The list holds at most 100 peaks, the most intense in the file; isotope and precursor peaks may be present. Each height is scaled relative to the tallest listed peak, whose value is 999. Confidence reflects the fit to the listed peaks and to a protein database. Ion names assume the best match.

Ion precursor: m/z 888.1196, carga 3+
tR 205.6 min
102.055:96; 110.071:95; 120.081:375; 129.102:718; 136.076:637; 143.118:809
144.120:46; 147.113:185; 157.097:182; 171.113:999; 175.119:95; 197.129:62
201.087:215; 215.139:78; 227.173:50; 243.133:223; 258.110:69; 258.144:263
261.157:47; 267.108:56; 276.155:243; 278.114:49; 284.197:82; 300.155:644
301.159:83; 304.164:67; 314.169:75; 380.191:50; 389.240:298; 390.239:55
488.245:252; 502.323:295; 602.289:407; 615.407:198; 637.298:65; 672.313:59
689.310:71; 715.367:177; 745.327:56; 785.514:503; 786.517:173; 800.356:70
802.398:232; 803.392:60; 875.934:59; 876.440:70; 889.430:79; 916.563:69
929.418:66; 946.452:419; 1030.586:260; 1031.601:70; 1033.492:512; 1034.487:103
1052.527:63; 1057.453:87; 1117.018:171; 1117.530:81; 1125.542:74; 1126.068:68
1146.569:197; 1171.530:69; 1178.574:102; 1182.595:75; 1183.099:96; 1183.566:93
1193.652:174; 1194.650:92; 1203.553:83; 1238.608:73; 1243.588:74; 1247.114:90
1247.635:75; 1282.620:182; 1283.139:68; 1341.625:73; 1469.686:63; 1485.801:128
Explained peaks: y1 (147.113) | y2 (276.155) | y3 (389.240) | y4 (502.323) | y5 (615.407) | y7 (785.514) | y8 (916.563) | y9 (1030.586) | y10 (1193.652) | y14++ (875.934) | b2 (171.113) | b3 (300.155) | b10 (1178.574) | b11 (1341.625) | b12 (1469.686) | y1-H2O (129.102) | y2-H2O (258.144) | y17-NH3++ (1052.527) | a2 (143.118) | internal-AE (201.087) | internal-EL-CO (215.139) | internal-LL (227.173) | internal-EL (243.133) | internal-EQ (258.110) | internal-HE (267.108) | internal-YN (278.114) | internal-GLL (284.197) | internal-AEL (314.169) | internal-ELH (380.191) | immonium E (102.055) | immonium H (110.071) | immonium Y (136.076) | a2 isotope (144.120) | b3 isotope (301.159) | y3 isotope (390.239) | y7 isotope (786.517) | y14++ isotope (876.440) | y10 isotope (1194.650)
Possible identities:
* VAELEQELHEYQYNMGLLLIEK - 0.99
Modifications: none | Chemical formula: C120H188N28O38S | Calculated mass: 2661.3360 Da | Share of listed intensity explained: 61% | Bonds covered: 14 of 21

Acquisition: Proteins were subjected to digestion with trypsin. Data were collected on Q Exactive.